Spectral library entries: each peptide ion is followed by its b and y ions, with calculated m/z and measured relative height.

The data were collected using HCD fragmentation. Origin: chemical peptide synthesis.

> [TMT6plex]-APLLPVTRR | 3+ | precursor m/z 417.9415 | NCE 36
1. pic 511.344 / 1000 <b3>
2. pic 301.207 / 730 <b1>
3. pic 314.698 / 510 <y5^2>
4. pic 175.119 / 420 <y1>
5. pic 628.389 / 370 <y5>
6. pic 624.428 / 250 <b4>
7. pic 398.260 / 210 <b2>
8. pic 476.309 / 190 <y8^2>
9. pic 432.268 / 90 <y3>
10. pic 531.336 / 70 <y4>
11. pic 371.240 / 60 <y6^2>
12. pic 741.473 / 30 <y6>
13. pic 331.220 / 20 <y2>
14. pic 539.353 / 20 <b8^2>
15. pic 216.638 / 10 <y3^2>
16. pic 427.782 / 10 <y7^2>
17. pic 854.557 / 10 <y7>

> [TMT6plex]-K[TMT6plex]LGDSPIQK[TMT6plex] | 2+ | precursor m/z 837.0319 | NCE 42
1. pic 872.561 / 1000 <b4>
2. pic 376.276 / 650 <y1>
3. pic 587.428 / 640 <b1>
4. pic 504.334 / 470 <y2>
5. pic 801.503 / 380 <y5>
6. pic 714.471 / 290 <y4>
7. pic 436.784 / 170 <b4^2>
8. pic 959.593 / 170 <b5>
9. pic 700.512 / 150 <b2>
10. pic 1086.636 / 110 <y8>
11. pic 973.552 / 100 <y7>

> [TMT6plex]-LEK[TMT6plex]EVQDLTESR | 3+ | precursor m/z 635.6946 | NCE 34
1. pic 650.879 / 1000 <b7^2>
2. pic 262.151 / 760 <y2>
3. pic 605.325 / 370 <y5>
4. pic 822.466 / 370 <b10^2>
5. pic 479.802 / 240 <b4^2>
6. pic 529.337 / 190 <b5^2>
7. pic 707.421 / 190 <b8^2>
8. pic 175.119 / 160 <y1>
9. pic 757.945 / 160 <b9^2>
10. pic 593.366 / 140 <b6^2>
11. pic 865.982 / 110 <b11^2>
12. pic 343.254 / 80 <b1>
13. pic 717.393 / 80 <y10^2>
14. pic 472.297 / 70 <b2>
15. pic 781.915 / 70 <y11^2>
16. pic 848.411 / 70 <y7>
17. pic 415.281 / 50 <b3^2>
18. pic 720.352 / 50 <y6>
19. pic 492.241 / 40 <y4>
20. pic 947.479 / 40 <y8>
21. pic 391.194 / 20 <y3>
22. pic 1076.522 / 20 <y9>
23. pic 1057.666 / 10 <b5>

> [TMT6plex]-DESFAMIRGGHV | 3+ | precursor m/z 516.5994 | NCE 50
1. pic 345.197 / 1000 <b1>
2. pic 474.240 / 970 <b2>
3. pic 561.272 / 900 <b3>
4. pic 708.340 / 400 <b4>
5. pic 779.377 / 380 <b5>
6. pic 255.145 / 200 <y2>
7. pic 118.086 / 120 <y1>
8. pic 910.418 / 120 <b6>
9. pic 369.188 / 90 <y4>
10. pic 590.305 / 70 <b8^2>
11. pic 525.289 / 60 <y5>
12. pic 638.373 / 60 <y6>
13. pic 312.167 / 50 <y3>
14. pic 840.451 / 50 <y8>
15. pic 618.816 / 30 <b9^2>
16. pic 769.414 / 30 <y7>
17. pic 1023.502 / 20 <b7>

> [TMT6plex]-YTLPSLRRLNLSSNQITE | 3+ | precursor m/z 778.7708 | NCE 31
1. pic 249.108 / 1000 <y2>

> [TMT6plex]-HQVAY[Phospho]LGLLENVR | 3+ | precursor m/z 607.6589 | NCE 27
1. pic 454.715 / 1000 <b5^2>
2. pic 539.768 / 460 <b7^2>
3. pic 800.462 / 410 <y7>
4. pic 630.357 / 260 <y5>
5. pic 333.200 / 230 <b4^2>
6. pic 517.273 / 190 <y4>
7. pic 511.257 / 170 <b6^2>
8. pic 297.682 / 140 <b3^2>
9. pic 913.547 / 110 <y8>
10. pic 594.356 / 100 <b3>
11. pic 717.373 / 90 <b10^2>
12. pic 743.441 / 90 <y6>
13. pic 596.310 / 80 <b8^2>
14. pic 495.288 / 70 <b2>
15. pic 248.147 / 60 <b2^2>
16. pic 1156.576 / 60 <y9>
17. pic 388.230 / 50 <y3>
18. pic 665.393 / 50 <b4>
19. pic 908.423 / 50 <b5>
20. pic 175.119 / 30 <y1>
21. pic 315.682 / 30 <y5^2>
22. pic 367.229 / 30 <b1>
23. pic 457.277 / 30 <y8^2>
24. pic 614.310 / 30 <y10^2>
25. pic 1078.528 / 30 <b7>
26. pic 1227.613 / 30 <y10>
27. pic 372.224 / 20 <y6^2>
28. pic 652.852 / 20 <b9^2>
29. pic 1021.507 / 10 <b6>

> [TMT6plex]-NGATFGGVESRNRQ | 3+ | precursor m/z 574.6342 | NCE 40
1. pic 573.319 / 1000 <b4>
2. pic 472.272 / 650 <b3>
3. pic 575.292 / 630 <y10^2>
4. pic 834.431 / 540 <b7>
5. pic 330.680 / 420 <y5^2>
6. pic 401.235 / 250 <b2>
7. pic 344.213 / 190 <b1>
8. pic 777.409 / 160 <b6>
9. pic 147.076 / 150 <y1>
10. pic 417.220 / 150 <y3>
11. pic 689.845 / 140 <y13^2>
12. pic 710.363 / 140 <b12^2>
13. pic 625.815 / 130 <y11^2>
14. pic 287.164 / 70 <y4^2>
15. pic 933.499 / 70 <b8>
16. pic 1062.542 / 70 <b9>
17. pic 303.178 / 60 <y2>
18. pic 501.757 / 60 <y9^2>
19. pic 660.354 / 60 <y5>
20. pic 653.341 / 50 <b11^2>
21. pic 661.334 / 50 <y12^2>
22. pic 789.396 / 40 <y6>

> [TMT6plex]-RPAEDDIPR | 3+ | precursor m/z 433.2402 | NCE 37
1. pic 457.232 / 1000 <b6^2>
2. pic 385.256 / 290 <y3>
3. pic 399.719 / 220 <b5^2>
4. pic 272.172 / 210 <y2>
5. pic 175.119 / 190 <y1>
6. pic 500.283 / 150 <y4>
7. pic 615.310 / 110 <y5>
8. pic 913.458 / 100 <b6>
9. pic 456.725 / 70 <y8^2>
10. pic 513.775 / 70 <b7^2>
11. pic 912.442 / 70 <y8>
12. pic 342.206 / 50 <b4^2>
13. pic 744.352 / 50 <y6>
14. pic 193.639 / 40 <b1^2>
15. pic 815.389 / 30 <y7>
16. pic 277.684 / 10 <b3^2>

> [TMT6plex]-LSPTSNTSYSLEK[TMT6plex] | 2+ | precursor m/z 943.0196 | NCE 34
1. pic 430.286 / 1000 <b2>
2. pic 343.254 / 840 <b1>
3. pic 376.276 / 650 <y1>
4. pic 705.434 / 370 <y4>
5. pic 1455.753 / 360 <y11>
6. pic 505.318 / 300 <y2>
7. pic 955.530 / 220 <y6>
8. pic 1542.785 / 210 <y12>
9. pic 618.402 / 190 <y3>
10. pic 868.498 / 190 <y5>
11. pic 1056.578 / 150 <y7>
12. pic 1257.652 / 140 <y9>
13. pic 628.387 / 130 <b4>
14. pic 1017.541 / 130 <b8>
15. pic 829.462 / 120 <b6>
16. pic 930.509 / 120 <b7>
17. pic 1170.620 / 110 <y8>
18. pic 1180.605 / 110 <b9>
19. pic 1267.637 / 110 <b10>
20. pic 1509.763 / 110 <b12>
21. pic 715.419 / 80 <b5>
22. pic 728.380 / 70 <y11^2>
23. pic 771.896 / 50 <y12^2>
24. pic 1358.700 / 50 <y10>
25. pic 1380.721 / 50 <b11>
26. pic 527.339 / 20 <b3>

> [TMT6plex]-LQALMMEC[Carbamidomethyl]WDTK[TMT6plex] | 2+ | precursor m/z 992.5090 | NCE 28
1. pic 477.323 / 1000 <y2>
2. pic 655.434 / 340 <b4>
3. pic 343.254 / 330 <b1>
4. pic 786.474 / 270 <b5>
5. pic 471.313 / 240 <b2>
6. pic 542.350 / 210 <b3>
7. pic 376.276 / 200 <y1>
8. pic 1507.694 / 200 <b10>
9. pic 917.515 / 170 <b6>
10. pic 938.460 / 170 <y5>
11. pic 1046.558 / 170 <b7>
12. pic 1067.503 / 150 <y6>
13. pic 1198.543 / 150 <y7>
14. pic 592.350 / 130 <y3>
15. pic 1329.584 / 130 <y8>
16. pic 778.430 / 70 <y4>
17. pic 1641.764 / 70 <y11>
18. pic 1513.705 / 60 <y10>
19. pic 1206.588 / 50 <b8>
20. pic 1442.668 / 50 <y9>